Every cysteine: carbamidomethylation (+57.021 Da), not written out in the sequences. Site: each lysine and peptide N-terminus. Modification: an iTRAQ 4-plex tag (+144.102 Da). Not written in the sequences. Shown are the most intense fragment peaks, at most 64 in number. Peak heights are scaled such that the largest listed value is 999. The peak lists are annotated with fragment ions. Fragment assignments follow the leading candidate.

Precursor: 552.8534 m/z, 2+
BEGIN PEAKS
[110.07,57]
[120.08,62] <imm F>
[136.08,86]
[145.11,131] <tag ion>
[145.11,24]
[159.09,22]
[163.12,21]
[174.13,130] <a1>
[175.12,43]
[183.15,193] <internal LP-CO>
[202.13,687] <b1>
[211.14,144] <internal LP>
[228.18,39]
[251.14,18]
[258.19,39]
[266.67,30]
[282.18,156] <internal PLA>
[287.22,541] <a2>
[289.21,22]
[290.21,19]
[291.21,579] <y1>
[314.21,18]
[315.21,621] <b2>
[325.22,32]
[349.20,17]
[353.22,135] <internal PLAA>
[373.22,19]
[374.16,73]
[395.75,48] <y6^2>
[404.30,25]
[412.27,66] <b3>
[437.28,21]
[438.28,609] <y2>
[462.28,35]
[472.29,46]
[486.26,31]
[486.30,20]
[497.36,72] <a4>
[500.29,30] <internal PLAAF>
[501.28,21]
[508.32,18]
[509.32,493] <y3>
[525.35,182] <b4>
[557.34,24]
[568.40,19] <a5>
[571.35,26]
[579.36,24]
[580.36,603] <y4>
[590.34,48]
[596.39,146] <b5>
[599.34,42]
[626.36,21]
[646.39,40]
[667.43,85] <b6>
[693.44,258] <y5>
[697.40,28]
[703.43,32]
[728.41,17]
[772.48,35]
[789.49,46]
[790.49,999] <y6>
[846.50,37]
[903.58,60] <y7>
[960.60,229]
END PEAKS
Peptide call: GLPLAAFK
Estimated probability: 99%
Modifications: only the fixed ones; Formula: C48[13C]6H89N11[15N]2O11; Precursor mass error: -2.2 ppm; Backbone bonds with an ion: 7 of 7; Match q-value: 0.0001; Protein match: Mitochondrial pyruvate carrier (Gm4984, A0ABJ3HKL2); Organism: Mus musculus; Observed mass: 1103.692 Da; Termini: one end was not made by the enzyme

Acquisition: This one is from Mus musculus. The sample: material: sperm; itraq mix: Cmtm4 knockout and wild type. The peptides come from proteins digested with trypsin. Acquired on Q Exactive.